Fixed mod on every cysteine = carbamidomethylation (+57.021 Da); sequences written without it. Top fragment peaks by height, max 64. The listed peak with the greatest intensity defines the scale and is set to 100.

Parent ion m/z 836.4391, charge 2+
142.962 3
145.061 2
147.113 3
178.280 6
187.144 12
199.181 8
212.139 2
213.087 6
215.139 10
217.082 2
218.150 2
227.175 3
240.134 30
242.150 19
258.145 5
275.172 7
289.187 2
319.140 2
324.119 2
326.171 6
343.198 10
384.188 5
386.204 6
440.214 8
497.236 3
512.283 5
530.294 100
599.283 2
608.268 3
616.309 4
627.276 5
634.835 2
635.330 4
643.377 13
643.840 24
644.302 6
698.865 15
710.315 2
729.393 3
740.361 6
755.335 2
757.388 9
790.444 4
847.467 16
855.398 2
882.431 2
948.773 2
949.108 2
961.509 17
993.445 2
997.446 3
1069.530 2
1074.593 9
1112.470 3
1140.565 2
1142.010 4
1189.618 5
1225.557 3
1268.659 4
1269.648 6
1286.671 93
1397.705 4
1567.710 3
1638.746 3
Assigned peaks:
  147.113 y1
  218.150 y2
  289.187 y3
  530.294 y6
  643.377 y7
  790.444 y8
  847.467 y9
  961.509 y10
  1074.593 y11
  1189.618 y12
  1286.671 y13
  643.840 y13^2+
  145.061 b1
  258.145 b2
  386.204 b3
  882.431 b8
  512.283 y6-H2O
  1268.659 y13-H2O
  1269.648 y13-NH3
  634.835 y13-H2O^2+
  635.330 y13-NH3^2+
  1397.705 y14-NH3
  698.865 y14-H2O^2+
  240.134 b2-H2O
  213.087 int. PD
  242.150 int. IQ
  319.140 int. NGF
  326.171 int. PDL
  384.188 int. PGSAA
  440.214 int. PDLN
  497.236 int. PDLNG
  644.302 int. PDLNGF
Peptide matches:
1. [Carbamyl]-TIQPDLNGFIPGSAAK: 90%
PTMs: carbamylation on the N-terminus
Elemental formula: C74H118N20O24
Calculated monoisotopic mass: 1670.8628 Da
Matched intensity: 76%
Bond coverage: 13 of 15
Precursor neutral mass: 1670.864 Da
Order not shown by the fragments: P11-S13

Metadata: The study covers Homo sapiens and Mus musculus. Sample details: genotype: JMJD5 catalytically dead mutant. Enzymatic digestion was performed using trypsin. Measured on Orbitrap Fusion Lumos (HCD).